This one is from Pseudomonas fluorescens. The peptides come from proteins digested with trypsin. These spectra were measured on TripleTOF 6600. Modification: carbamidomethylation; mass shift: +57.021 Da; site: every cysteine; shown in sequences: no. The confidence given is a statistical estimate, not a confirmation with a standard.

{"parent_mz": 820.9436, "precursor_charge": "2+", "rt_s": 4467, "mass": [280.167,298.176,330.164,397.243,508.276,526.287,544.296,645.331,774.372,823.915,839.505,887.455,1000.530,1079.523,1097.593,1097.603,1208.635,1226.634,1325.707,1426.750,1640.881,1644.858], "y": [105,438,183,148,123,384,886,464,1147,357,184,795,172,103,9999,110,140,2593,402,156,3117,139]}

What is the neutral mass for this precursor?
A neutral mass of 1639.873 Da follows from (m/z − 1.00728) × 2.

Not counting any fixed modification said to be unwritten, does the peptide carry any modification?
No, none to report.

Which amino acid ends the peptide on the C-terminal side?
Arginine (R).

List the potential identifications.
1. LTTVEPLIEAQEAAR - very high, 99%

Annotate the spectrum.
b3-H2O 298.18
internal TVE 330.16
b4-H2O 397.24
b5-H2O 526.29
b5 544.30
y6 645.33
y7 774.37
y8 887.46
y10 1097.59
y11 1226.63
y12 1325.71
y13 1426.75
prec 1640.88

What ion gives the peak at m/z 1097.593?
The peak at m/z 1097.593 is assigned to y10, which represents the last 10 residues (PLIEAQEAAR), charge 1+.

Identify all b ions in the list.
b5.

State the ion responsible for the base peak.
The peak at m/z 1097.593 is assigned to y10, which represents the last 10 residues (PLIEAQEAAR), charge 1+.